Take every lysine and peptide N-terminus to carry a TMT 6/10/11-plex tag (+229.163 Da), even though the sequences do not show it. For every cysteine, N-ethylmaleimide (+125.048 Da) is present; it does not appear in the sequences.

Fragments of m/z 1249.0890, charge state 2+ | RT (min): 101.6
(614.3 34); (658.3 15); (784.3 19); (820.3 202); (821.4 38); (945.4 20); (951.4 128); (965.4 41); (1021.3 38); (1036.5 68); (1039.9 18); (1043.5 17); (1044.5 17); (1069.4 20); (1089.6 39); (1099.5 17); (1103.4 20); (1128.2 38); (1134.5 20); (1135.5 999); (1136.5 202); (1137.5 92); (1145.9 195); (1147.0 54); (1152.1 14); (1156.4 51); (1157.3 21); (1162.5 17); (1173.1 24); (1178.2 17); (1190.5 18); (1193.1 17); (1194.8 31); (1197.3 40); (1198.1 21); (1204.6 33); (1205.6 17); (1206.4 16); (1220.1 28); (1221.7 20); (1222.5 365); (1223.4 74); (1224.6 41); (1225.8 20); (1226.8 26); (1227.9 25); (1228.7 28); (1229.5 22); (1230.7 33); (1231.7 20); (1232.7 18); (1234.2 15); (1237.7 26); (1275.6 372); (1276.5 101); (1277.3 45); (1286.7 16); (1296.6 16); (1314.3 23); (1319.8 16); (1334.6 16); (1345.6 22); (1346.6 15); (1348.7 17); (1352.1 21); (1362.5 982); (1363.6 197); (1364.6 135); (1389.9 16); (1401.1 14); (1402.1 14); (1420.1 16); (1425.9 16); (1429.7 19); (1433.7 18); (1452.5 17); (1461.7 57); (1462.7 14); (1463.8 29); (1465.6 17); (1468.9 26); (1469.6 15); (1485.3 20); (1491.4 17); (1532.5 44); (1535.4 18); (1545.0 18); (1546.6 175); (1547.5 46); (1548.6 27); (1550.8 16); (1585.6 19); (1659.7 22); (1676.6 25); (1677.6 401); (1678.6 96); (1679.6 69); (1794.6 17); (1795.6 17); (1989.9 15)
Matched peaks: 820.3 y7, 821.4 y7 M+1, 951.4 y8, 965.4 b6, 1036.5 b7, 1135.5 b8, 1136.5 b8 M+1, 1204.6 b9-H2O, 1205.6 b9-H2O M+1, 1222.5 b9, 1223.4 b9 M+1, 1275.6 y11, 1276.5 y11 M+1, 1345.6 y12-NH3, 1346.6 y12-NH3 M+1, 1362.5 y12, 1363.6 y12 M+1, 1461.7 y13, 1462.7 y13 M+1, 1546.6 b12, 1547.5 b12 M+1, 1659.7 b13-H2O, 1677.6 b13, 1678.6 b13 M+1
Assignment: STGCDFAVSPNLMPM[+15.9949]QQIST - near certain, 99%
Calculated monoisotopic mass: 2496.1538 Da
Precursor mass error: +3.9 ppm
Matched intensity: 69%
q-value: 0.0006
Source protein: Succinyl-CoA:3-ketoacid coenzyme A transferase 1, mitochondrial (Oxct1, Q9D0K2)
Location: 501-520
Precursor neutral mass: 2496.163 Da

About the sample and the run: The biological material was derived from Mus musculus. The sample was digested using trypsin. Instrument: LTQ Orbitrap Velos, CID. MS2 resolution: low (0.5 m/z tolerance).